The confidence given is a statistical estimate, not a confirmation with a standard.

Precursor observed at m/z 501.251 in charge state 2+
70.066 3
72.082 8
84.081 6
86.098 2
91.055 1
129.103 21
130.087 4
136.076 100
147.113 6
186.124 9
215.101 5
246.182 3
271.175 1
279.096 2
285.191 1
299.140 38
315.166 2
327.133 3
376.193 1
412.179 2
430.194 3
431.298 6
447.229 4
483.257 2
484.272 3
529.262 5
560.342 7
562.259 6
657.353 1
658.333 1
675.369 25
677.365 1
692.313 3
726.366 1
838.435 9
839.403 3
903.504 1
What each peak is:
imm. V	72.082
imm. K-NH3	84.081
y1-H2O	129.103
y1-NH3	130.087
imm. Y	136.076
y1	147.113
int(GK)	186.124
y2	246.182
int(YD)	279.096
int(GKV)	285.191
a2	299.140
int(EGK)	315.166
b2	327.133
int(DEGK)	430.194
y4	431.298
y5	560.342
y6-H2O	657.353
y6	675.369
y7	838.435
Suggested sequence: YYDEGKVK (confidence 0.99)
Modifications: none | Calculated monoisotopic mass: 1000.4866 Da | Share of listed intensity explained: 85% | Backbone bonds with an ion: 6 of 7 | Protein: Photosensitized INA-labeled protein PHIL1 (PF3D7_0109000, Q8I253)

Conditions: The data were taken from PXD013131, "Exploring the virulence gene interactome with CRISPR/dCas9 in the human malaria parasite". Taxon: Plasmodium falciparum 3D7. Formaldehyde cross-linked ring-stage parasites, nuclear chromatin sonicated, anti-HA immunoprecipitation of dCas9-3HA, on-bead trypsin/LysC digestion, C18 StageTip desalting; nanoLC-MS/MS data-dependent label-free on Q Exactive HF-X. The sample: strain: 3D7. The proteins had been digested by trypsin. Note that the data were acquired on Q Exactive HF-X with HCD fragmentation.